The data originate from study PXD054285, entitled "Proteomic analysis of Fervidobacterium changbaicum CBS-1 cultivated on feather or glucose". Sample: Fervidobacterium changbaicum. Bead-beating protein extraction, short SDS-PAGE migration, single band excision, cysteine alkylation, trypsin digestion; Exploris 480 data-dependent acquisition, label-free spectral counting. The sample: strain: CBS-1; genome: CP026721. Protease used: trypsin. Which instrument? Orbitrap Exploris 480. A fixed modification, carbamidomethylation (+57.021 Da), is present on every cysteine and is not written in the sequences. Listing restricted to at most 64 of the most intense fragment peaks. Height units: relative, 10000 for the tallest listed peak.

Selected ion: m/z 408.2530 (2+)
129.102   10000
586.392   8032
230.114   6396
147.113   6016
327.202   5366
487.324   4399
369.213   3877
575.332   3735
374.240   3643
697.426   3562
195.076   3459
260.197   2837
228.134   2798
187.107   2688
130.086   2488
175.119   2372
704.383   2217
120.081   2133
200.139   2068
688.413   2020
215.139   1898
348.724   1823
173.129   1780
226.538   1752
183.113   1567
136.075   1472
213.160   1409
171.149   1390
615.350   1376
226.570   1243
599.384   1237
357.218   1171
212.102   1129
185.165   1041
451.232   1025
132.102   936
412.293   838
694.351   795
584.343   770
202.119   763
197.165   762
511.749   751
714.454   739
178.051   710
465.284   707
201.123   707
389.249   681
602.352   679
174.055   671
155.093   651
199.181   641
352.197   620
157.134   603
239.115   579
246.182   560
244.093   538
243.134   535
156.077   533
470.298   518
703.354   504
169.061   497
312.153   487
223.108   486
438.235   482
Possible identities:
  TQVLNIK | confident
Modified residues: none
Chemical formula: C36H66N10O11
Error: +0.2 ppm
Matched intensity: 47%
Bonds covered: 6 of 6
Neutral mass: 814.491 Da
Specificity: one end was not made by the enzyme
Order not shown by the fragments: none
Ions assigned: 129.102 = y1-H2O; 586.392 = y5; 230.114 = b2; 147.113 = y1; 327.202 = int VLN; 487.324 = y4; 374.240 = y3; 697.426 = y6-NH3; 260.197 = y2; 130.086 = y1-NH3; 212.102 = b2-H2O; 202.119 = a2; 714.454 = y6; 470.298 = y4-NH3; 312.153 = b3-NH3